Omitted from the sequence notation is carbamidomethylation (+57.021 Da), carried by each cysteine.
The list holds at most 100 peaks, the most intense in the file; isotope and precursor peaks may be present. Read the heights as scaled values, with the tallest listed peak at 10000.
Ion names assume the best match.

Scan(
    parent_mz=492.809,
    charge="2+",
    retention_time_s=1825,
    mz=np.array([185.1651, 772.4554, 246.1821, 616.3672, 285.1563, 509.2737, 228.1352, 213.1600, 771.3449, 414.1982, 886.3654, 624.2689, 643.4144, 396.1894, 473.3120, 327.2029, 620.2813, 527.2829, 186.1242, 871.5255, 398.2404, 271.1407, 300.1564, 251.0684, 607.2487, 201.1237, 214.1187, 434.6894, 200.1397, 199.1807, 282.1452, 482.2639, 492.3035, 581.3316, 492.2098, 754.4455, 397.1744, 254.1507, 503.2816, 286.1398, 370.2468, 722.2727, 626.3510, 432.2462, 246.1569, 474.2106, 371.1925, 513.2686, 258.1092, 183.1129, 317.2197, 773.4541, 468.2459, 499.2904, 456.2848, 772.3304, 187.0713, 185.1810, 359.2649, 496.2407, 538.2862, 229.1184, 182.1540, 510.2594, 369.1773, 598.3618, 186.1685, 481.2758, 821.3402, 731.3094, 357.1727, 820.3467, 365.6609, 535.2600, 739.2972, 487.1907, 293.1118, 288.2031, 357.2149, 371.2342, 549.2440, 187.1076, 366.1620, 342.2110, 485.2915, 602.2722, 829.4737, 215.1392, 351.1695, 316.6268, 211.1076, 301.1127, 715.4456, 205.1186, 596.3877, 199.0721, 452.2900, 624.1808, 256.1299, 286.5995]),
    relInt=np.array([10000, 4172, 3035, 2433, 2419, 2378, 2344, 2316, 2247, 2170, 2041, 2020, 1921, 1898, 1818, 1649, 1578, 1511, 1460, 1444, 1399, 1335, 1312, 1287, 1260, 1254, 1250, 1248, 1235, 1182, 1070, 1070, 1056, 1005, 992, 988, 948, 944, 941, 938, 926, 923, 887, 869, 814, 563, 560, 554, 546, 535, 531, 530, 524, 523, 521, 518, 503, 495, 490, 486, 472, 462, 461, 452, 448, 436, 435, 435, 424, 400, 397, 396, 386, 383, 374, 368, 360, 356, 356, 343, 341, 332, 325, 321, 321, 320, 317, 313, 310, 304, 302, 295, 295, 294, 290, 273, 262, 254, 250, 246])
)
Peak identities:
y2 +VK 246.1821
y3 +L 359.2649
y4 +N 473.3120
y6 +GI 643.4144
y7 +E 772.4554
y8 +V 871.5255
b2 +IV 213.1600
b6 626.3510
y4-17 456.2848
y7-18 754.4455
a2 185.1651
int. EGI-18 282.1452
int. GIN 285.1563
int. VEG 286.1398
int. EGI 300.1564
int. NLV 327.2029
int. GINL 398.2404
int. EGIN 414.1982
a2 M+1 186.1685
y7 M+1 773.4541
Plausible peptides: {"IVEGINLVK": "almost certain, 99%"}
Elemental formula: C45H81N11O13
Neutral mass: 983.603 Da
Specificity: one end was not made by the enzyme

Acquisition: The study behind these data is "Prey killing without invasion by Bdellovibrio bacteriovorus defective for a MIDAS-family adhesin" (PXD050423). The sample: organism: Escherichia coli prey with Bdellovibrio bacteriovorus predator; strain: B. bacteriovorus HD100 Δbd0875 on E. coli S17-1; material: empty bdelloplasts enriched by Percoll gradient; genotype: predator deletion of bd0875 (MIDAS adhesin). Protease used: trypsin. Instrument: Q Exactive (fragmentation by HCD).